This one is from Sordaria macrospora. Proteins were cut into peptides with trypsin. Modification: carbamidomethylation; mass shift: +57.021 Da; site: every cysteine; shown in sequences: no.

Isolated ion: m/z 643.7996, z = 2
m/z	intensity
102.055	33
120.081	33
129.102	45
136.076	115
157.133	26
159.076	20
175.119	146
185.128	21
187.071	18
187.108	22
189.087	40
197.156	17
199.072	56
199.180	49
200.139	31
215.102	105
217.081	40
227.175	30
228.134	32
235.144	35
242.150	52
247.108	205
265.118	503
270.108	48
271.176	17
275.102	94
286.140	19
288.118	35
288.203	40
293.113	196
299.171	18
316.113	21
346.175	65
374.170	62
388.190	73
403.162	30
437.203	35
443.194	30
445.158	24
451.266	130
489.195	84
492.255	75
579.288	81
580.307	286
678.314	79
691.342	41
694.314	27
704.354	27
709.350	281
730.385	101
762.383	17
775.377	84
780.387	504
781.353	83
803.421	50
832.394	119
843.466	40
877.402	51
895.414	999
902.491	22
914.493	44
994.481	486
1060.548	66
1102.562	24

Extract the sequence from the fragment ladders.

With m/z 643.7996 and charge 2+, the precursor has a neutral mass of 1285.585 Da.

Reading from the C-terminal end, the y series starts at water plus a proton (19.018):
y1 175.119: +156.101 = R
y2 288.203: +113.084 = L/I
y3 451.266: +163.063 = Y
y4 580.307: +129.041 = E
y5 709.350: +129.043 = E
y6 780.387: +71.037 = A
y7 895.414: +115.027 = D
y8 994.481: +99.067 = V
Beyond the last y ion, up to the whole peptide (MH+): 292.11 = a gap (could be E + Y, in either order)

These singly charged ions give only part of the sequence: [292.11 Da]VDAEEYLR. L is written for L/I.

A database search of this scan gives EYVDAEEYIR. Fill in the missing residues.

292.11 Da is EY, whose residues add up to 292.106.
Calculated mass 1285.583 Da; observed 1285.585 Da.

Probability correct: 0.99
Explained peaks: [(175.119, "y_1"), (288.203, "y_2"), (451.266, "y_3"), (580.307, "y_4"), (709.350, "y_5"), (780.387, "y_6"), (895.414, "y_7"), (994.481, "y_8"), (293.113, "b_2"), (271.176, "y_2-NH3"), (691.342, "y_5-H2O"), (346.175, "y_5-H2O^2+"), (762.383, "y_6-H2O"), (877.402, "y_7-H2O"), (275.102, "b_2-H2O"), (374.170, "b_3-H2O"), (489.195, "b_4-H2O"), (102.055, "a_1"), (265.118, "a_2"), (159.076, "DA-CO internal"), (187.071, "DA internal"), (187.108, "VD-CO internal"), (215.102, "VD internal"), (286.140, "VDA internal"), (316.113, "DAE internal"), (445.158, "DAEE internal"), (136.076, "imm(Y)")]